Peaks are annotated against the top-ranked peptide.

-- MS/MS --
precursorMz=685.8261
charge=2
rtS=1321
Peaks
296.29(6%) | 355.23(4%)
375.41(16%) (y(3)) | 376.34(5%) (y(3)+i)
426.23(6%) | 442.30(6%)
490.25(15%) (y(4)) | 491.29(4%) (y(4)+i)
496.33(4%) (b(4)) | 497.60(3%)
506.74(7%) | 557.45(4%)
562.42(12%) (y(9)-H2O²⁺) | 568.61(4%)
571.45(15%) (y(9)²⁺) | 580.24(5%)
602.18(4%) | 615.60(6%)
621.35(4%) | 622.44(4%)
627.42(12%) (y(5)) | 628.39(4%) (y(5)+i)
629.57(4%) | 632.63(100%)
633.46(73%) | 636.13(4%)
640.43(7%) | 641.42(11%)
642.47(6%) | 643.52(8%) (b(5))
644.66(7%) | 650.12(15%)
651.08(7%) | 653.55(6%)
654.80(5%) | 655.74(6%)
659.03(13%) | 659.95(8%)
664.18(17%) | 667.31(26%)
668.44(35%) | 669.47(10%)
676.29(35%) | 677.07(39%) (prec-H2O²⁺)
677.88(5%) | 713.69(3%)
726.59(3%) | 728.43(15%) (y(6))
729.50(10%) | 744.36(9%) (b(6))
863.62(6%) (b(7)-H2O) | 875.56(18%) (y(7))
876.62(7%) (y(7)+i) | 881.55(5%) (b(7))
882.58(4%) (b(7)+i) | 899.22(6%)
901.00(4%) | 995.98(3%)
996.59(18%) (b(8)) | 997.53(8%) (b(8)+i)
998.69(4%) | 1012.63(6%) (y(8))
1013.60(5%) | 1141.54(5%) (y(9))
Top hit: TQEHFTHN(+0.98)TVR (firm, 98%)
Modified residues: deamidation on N8
Molecular formula: C58H87N19O20
Calculated mass: 1369.6375 Da
Error: +0.1 ppm
Share of listed intensity explained: 32%
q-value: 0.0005
Taxon: Mus musculus
Order not shown by the fragments: T1-Q2, T9-R11

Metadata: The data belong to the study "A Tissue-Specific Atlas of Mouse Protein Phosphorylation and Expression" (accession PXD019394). The sample material stems from Mus musculus. Conditions of this sample: run type: fraction series; material: brain; extract: whole proteome, in-gel tryptic digest; fraction: 7. The peptides result from digestion with trypsin. Mass spectrometer: LTQ Orbitrap. Fragmentation method: CID. Expect fragment mass errors of up to 0.5 m/z.